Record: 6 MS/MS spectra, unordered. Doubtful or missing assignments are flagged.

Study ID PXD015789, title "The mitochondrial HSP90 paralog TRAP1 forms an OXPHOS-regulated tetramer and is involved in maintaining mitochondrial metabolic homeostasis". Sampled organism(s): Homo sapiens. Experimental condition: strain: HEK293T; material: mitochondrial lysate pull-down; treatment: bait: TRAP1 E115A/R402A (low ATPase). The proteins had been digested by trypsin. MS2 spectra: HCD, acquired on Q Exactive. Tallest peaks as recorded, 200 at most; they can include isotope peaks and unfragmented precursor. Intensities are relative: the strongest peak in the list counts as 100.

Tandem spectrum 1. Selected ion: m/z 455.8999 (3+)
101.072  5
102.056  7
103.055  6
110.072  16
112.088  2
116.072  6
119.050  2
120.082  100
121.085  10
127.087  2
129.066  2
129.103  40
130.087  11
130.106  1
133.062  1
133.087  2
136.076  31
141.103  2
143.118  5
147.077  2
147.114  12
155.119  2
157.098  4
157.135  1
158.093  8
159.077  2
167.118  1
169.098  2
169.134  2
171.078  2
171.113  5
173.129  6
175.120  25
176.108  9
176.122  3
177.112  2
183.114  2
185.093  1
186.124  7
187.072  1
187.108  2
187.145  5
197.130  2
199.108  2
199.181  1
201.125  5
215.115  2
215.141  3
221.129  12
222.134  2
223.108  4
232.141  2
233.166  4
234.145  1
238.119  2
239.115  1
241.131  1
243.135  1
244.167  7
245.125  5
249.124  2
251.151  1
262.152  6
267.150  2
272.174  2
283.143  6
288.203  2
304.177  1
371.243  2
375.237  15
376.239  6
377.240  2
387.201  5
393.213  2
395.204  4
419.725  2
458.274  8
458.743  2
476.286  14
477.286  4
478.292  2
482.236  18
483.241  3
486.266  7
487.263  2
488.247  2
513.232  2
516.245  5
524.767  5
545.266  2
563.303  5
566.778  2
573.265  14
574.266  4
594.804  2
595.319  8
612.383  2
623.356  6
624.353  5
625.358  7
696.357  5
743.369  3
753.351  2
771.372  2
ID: RTEEGPTLSYGR (confident)
PTMs: none
Cleavages seen: 9 of 11
Source protein: Matrin-3 (MATR3, P43243)
Protein positions: 149-160
Species: Homo sapiens
Order taken from the database: R1-E3
Assignments: imm E (102.056), imm R-NH3 (112.088), imm Y (136.076), y1-NH3 (158.093), y1 (175.120), y1 13C (176.122), y2-NH3 (215.115), y2 (232.141), b2-NH3 (241.131), b3 (387.201), y3 (395.204), y4 (482.236), y4 13C (483.241), a4 (488.247), b4 (516.245), a5 (545.266), b5 (573.265), b5 13C (574.266), y5 (595.319), y6 (696.357), a7 (743.369), b7-H2O (753.351), b7 (771.372)

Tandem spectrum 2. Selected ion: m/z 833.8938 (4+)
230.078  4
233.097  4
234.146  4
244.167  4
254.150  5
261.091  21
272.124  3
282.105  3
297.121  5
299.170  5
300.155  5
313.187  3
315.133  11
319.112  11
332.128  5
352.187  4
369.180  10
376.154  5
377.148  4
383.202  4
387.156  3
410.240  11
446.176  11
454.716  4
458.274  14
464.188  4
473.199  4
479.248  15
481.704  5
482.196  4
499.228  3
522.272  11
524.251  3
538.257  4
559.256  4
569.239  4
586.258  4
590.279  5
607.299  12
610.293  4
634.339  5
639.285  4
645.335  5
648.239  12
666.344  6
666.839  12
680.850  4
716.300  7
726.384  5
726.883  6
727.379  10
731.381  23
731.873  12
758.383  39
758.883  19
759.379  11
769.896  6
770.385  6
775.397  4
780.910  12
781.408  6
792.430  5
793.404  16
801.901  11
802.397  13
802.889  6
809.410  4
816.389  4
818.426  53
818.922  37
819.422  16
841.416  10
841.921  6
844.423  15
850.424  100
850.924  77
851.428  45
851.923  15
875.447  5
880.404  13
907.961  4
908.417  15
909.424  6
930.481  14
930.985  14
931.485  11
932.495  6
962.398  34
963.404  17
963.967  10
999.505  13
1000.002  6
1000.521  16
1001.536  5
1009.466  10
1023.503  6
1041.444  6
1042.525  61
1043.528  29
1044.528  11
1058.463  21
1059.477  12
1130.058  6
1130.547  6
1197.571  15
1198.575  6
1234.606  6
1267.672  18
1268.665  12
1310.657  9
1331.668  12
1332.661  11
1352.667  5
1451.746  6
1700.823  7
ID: NVGNNSFNDIMEANLPSPSPKPTPSSDM(ox)TVR (fairly confident)
PTMs: oxidation on M28
Cleavages seen: 12 of 30
Source protein: Arf-GAP with SH3 domain, ANK repeat and PH domain-containing protein 1 (ASAP1, Q9ULH1)
Protein positions: 509-539
Species: Homo sapiens
Order taken from the database: N1-N5, F7-D9, I10-E12, A13-L15, P18-S19, K21-P22, P24-D27, M28-R31
Assignments: int. SPS (272.124), int. EAN-H2O (297.121), int. ANL (299.170), int. SPK (313.187), int. EAN (315.133), int. MEA (332.128), int. PSPS (369.180), int. FND (377.148), int. PSPK (410.240), y8++ (454.716), y4-CH4SO (458.274), b5-NH3 (482.196), b5 (499.228), y4 (522.272), b6-NH3 (569.239), b6 (586.258), y12-CH4SO++ (634.339), y12++ (666.344), b7-NH3 (716.300), y14-CH4SO++ (726.384), y14-CH4SO++ 13C (726.883), y14-CH4SO++ 13C2 (727.379), y14++ (758.383), y14++ 13C (758.883), y14++ 13C2 (759.379), y15-CH4SO++ (769.896), y15++ (801.901), y15++ 13C (802.397), y16-CH4SO++ (818.426), y16-CH4SO++ 13C (818.922), y16-CH4SO++ 13C2 (819.422), y16-H2O++ (841.416), y16-H2O++ 13C (841.921), y8-CH4SO (844.423), y16++ (850.424), y16++ 13C (850.924), y16++ 13C2 (851.428), y16++ 13C3 (851.923), y8 (908.417), y8 13C (909.424), b9 (962.398), b9 13C (963.404), y19++ (999.505), y19++ 13C (1000.002), y9 (1009.466), y10-CH4SO (1042.525), y10-CH4SO 13C (1043.528), y10-CH4SO 13C2 (1044.528), b10-NH3 (1058.463), y11 (1234.606), y12-CH4SO (1267.672), y12-CH4SO 13C (1268.665), y12 (1331.668), y12 13C (1332.661), y14-CH4SO (1451.746)

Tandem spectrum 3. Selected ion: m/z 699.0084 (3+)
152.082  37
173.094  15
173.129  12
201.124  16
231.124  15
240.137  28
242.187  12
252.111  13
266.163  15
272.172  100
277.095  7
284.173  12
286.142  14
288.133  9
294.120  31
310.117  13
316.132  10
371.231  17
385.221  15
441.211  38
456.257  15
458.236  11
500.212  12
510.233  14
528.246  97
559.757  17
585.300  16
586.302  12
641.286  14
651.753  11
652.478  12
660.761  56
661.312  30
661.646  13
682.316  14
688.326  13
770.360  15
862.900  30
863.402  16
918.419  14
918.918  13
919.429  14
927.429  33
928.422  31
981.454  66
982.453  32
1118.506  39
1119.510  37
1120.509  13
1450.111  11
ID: IKEWYEKHGNSHQGEPR (fairly confident)
PTMs: none
Cleavages seen: 8 of 16
Source protein: Keratin, type I cytoskeletal 10 (KRT10, P13645)
Protein positions: 178-194
Species: Homo sapiens
Order taken from the database: W4-Y5, E6-K7, G9-Q13, G14-E15, P16-R17
Assignments: b2 (242.187), int. KH (266.163), y2 (272.172), int. EW-CO (288.133), int. EW (316.132), b3 (371.231), y4-NH3 (441.211), y4 (458.236), y10++ (559.757), y16+++ (661.312), y16+++ 13C (661.646), y12++ (688.326), y14++ (862.900), y14++ 13C (863.402), y15-H2O++ (918.419), y15-H2O++ 13C (918.918), y15++ (927.429), y9 (981.454), y9 13C (982.453), y10 (1118.506), y10 13C (1119.510), y10 13C2 (1120.509)

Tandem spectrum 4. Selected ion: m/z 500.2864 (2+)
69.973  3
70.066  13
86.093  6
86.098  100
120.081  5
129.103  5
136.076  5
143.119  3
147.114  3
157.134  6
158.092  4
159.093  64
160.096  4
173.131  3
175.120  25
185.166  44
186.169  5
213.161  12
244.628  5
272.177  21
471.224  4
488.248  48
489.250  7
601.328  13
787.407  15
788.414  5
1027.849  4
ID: LVWIPSER (leaning)
Assignments: imm P (70.066), imm L/I (86.098), y1-NH3 (158.092), imm W (159.093), imm W 13C (160.096), y1 (175.120), a2 (185.166), a2 13C (186.169), b2 (213.161), y4++ (244.628), y4-NH3 (471.224), y4 (488.248), y4 13C (489.250), y5 (601.328), y6 (787.407), y6 13C (788.414)

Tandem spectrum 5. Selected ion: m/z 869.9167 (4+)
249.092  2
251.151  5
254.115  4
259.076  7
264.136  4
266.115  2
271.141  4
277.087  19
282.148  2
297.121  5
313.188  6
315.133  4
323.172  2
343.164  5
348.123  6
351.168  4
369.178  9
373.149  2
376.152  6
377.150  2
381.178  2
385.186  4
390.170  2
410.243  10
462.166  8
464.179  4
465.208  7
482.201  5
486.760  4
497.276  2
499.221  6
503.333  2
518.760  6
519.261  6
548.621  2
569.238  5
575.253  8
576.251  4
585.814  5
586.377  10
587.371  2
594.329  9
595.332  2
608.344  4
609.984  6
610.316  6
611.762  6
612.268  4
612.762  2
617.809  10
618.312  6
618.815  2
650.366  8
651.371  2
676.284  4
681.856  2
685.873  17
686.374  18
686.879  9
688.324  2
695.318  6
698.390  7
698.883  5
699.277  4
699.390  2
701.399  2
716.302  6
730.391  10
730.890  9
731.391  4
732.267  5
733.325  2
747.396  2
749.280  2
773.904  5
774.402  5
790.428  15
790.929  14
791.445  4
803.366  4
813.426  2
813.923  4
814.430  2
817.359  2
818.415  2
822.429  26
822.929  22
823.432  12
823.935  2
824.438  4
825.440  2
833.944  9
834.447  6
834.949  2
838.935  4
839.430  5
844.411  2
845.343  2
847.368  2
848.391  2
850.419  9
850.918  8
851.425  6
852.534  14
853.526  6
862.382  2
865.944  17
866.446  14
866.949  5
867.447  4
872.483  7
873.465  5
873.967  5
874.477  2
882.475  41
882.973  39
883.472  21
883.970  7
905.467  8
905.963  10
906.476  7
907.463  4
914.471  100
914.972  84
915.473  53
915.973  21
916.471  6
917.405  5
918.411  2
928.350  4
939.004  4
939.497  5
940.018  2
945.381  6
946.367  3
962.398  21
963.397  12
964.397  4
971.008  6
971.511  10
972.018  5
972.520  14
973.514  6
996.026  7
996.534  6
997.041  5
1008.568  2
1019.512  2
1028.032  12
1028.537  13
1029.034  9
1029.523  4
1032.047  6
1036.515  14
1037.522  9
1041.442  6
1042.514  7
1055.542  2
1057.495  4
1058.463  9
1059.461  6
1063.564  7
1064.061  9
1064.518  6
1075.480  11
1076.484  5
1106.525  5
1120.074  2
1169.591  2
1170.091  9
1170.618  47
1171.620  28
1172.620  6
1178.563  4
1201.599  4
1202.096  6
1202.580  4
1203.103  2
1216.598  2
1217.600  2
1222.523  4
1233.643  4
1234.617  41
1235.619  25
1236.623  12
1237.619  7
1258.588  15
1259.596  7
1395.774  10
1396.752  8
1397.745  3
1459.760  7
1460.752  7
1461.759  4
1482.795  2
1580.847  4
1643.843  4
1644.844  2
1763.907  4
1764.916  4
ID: NVGNNSFNDIM(ox)EANLPSPSPKPTPSSDM(ox)TVRK (confident)
PTMs: oxidation on M11 and oxidation on M28
Cleavages seen: 21 of 31
Source protein: Arf-GAP with SH3 domain, ANK repeat and PH domain-containing protein 1 (ASAP1, Q9ULH1)
Protein positions: 509-540
Species: Homo sapiens
Order taken from the database: N1-G3, S6-F7, P22-T23, P24-D27, T29-K32
Assignments: int. M(ox)T (249.092), b3-NH3 (254.115), int. M(ox)E-H2O (259.076), int. PSP-H2O (264.136), b3 (271.141), int. M(ox)E (277.087), int. PSP (282.148), int. EAN-H2O (297.121), int. SPK (313.188), int. EAN (315.133), int. NDI (343.164), int. M(ox)EA (348.123), int. PSPS (369.178), int. GNNS (373.149), int. DIM(ox) (376.152), int. FND (377.150), b4 (385.186), int. IM(ox)E (390.170), int. PSPK (410.243), int. M(ox)EAN (462.166), int. SFND (464.179), b5-NH3 (482.201), y9-CH4SO++ (486.760), b5 (499.221), y4 (503.333), y9++ (518.760), y9++ 13C (519.261), y15+++ (548.621), b6-NH3 (569.238), y11-CH4SO++ (585.814), int. PSPSPK (594.329), int. PSPSPK 13C (595.332), int. PSPKPT (608.344), y17+++ (609.984), y17+++ 13C (610.316), y11++ (617.809), y11++ 13C (618.312), y11++ 13C2 (618.815), y5 (650.366), y5 13C (651.371), y12++ (681.856), y13-CH4SO++ (698.390), y6-CH4SO (701.399), b7-NH3 (716.302), y13++ (730.391), y13++ 13C (730.890), y13++ 13C2 (731.391), b7 (733.325), y6-H2O (747.396), y14++ (773.904), y14++ 13C (774.402), y15-CH4SO++ (790.428), y15-CH4SO++ 13C (790.929), y15-H2O++ (813.426), y15-NH3++ (813.923), y15-NH3++ 13C (814.430), y15++ (822.429), y15++ 13C (822.929), y15++ 13C2 (823.432), y15++ 13C3 (823.935), y16-CH4SO++ (833.944), y16-CH4SO++ 13C (834.447), y16-CH4SO++ 13C2 (834.949), b8 (847.368), y16++ (865.944), y16++ 13C (866.446), y16++ 13C2 (866.949), y16++ 13C3 (867.447), y17-CH4SO++ (882.475), y17-CH4SO++ 13C (882.973), y17-CH4SO++ 13C2 (883.472), y17-CH4SO++ 13C3 (883.970), y17-H2O++ (905.467), y17-H2O++ 13C (905.963), y17++ (914.471), y17++ 13C (914.972), y17++ 13C2 (915.473), y17++ 13C3 (915.973), b9-NH3 (945.381), b9 (962.398), b9 13C (963.397), b9 13C2 (964.397), y18++ (971.008), y18++ 13C (971.511), y18++ 13C2 (972.018), y9-CH4SO (972.520), y9-CH4SO 13C (973.514), y19-NH3++ (1019.512), y19++ (1028.032), y19++ 13C (1028.537), y19++ 13C2 (1029.034), y9 (1036.515), y9 13C (1037.522), b10-NH3 (1058.463), b10-NH3 13C (1059.461), y20++ (1063.564), y20++ 13C (1064.061), b10 (1075.480), b10 13C (1076.484), y22-CH4SO++ (1169.591), y11-CH4SO (1170.618), y11-CH4SO 13C (1171.620), y11-CH4SO 13C2 (1172.620), y22++ (1201.599), y22++ 13C (1202.096), y11-H2O (1216.598), y11-H2O 13C (1217.600), b11 (1222.523), y11 (1234.617), y11 13C (1235.619), y11 13C2 (1236.623), y11 13C3 (1237.619), y13-CH4SO (1395.774), y13 (1459.760), y13 13C (1460.752), y13 13C2 (1461.759), y14-CH4SO (1482.795), y15 (1643.843), y15 13C (1644.844)

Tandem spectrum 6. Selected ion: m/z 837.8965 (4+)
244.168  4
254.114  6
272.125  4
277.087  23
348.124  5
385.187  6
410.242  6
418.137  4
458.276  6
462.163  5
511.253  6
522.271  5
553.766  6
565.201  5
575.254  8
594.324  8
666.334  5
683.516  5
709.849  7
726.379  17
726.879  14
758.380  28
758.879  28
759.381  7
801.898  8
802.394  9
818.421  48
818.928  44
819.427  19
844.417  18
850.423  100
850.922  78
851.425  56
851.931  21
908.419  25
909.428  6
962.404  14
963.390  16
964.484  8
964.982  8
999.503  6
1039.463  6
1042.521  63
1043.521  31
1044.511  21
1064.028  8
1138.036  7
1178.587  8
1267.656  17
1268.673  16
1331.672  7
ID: NVGNNSFNDIM(ox)EANLPSPSPKPTPSSDM(ox)TVR (fairly confident)
PTMs: oxidation on M11 and oxidation on M28
Cleavages seen: 12 of 30
Source protein: Arf-GAP with SH3 domain, ANK repeat and PH domain-containing protein 1 (ASAP1, Q9ULH1)
Protein positions: 509-539
Species: Homo sapiens
Order taken from the database: N1-N4, N5-D9, I10-M11, A13-L15, P20-K21, P22-T23, P24-D27, M28-R31
Assignments: b3-NH3 (254.114), int. SPS (272.125), int. M(ox)E (277.087), int. M(ox)EA (348.124), b4 (385.187), int. PSPK (410.242), y4-CH4SO (458.276), y4 (522.271), y10++ (553.766), int. PSPSPK (594.324), y12++ (666.334), y13++ (709.849), y14-CH4SO++ (726.379), y14-CH4SO++ 13C (726.879), y14++ (758.380), y14++ 13C (758.879), y14++ 13C2 (759.381), y15++ (801.898), y15++ 13C (802.394), y16-CH4SO++ (818.421), y16-CH4SO++ 13C (818.928), y16-CH4SO++ 13C2 (819.427), y8-CH4SO (844.417), y16++ (850.423), y16++ 13C (850.922), y16++ 13C2 (851.425), y16++ 13C3 (851.931), y8 (908.419), y8 13C (909.428), b9 (962.404), y19++ (999.503), y10-CH4SO (1042.521), y10-CH4SO 13C (1043.521), y20++ (1064.028), y12 (1331.672)